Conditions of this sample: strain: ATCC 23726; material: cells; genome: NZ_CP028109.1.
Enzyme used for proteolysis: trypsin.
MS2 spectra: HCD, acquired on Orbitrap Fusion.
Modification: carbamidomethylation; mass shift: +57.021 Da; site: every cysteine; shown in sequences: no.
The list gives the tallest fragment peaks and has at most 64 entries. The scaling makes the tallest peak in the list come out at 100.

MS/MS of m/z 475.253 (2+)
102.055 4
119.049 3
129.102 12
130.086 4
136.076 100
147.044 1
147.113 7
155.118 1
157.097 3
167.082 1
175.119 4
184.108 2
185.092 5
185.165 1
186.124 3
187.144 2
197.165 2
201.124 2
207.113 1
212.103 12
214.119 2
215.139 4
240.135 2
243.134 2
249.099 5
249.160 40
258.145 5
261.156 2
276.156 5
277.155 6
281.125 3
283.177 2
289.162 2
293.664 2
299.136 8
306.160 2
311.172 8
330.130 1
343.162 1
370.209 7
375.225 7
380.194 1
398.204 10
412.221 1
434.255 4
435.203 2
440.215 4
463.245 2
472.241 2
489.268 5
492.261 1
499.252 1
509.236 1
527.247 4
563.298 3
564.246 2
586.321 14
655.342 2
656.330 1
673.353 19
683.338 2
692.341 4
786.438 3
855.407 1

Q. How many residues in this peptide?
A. Its length is 8 residues.

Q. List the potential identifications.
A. YLSPNVEK (0.99)

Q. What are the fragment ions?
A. imm(E) = 102.06; y1-H2O = 129.10; y1-NH3 = 130.09; imm(Y) = 136.08; y1 = 147.11; int. SP-CO = 157.10; int. SP-H2O = 167.08; int. PN-CO = 184.11; int. SP = 185.09; int. NV-CO = 186.12; int. LS = 201.12; int. PN = 212.10; int. NV = 214.12; a2 = 249.16; y2-H2O = 258.15; y2 = 276.16; b2 = 277.16; int. SPN-H2O = 281.13; y5^2 = 293.66; int. SPN = 299.14; int. PNV = 311.17; int. NVE = 343.16; y3 = 375.23; int. SPNV = 398.20; int. LSPN = 412.22; int. PNVE = 440.22; y4-NH3 = 472.24; y4 = 489.27; y5 = 586.32; y6-H2O = 655.34; y6 = 673.35; y7 = 786.44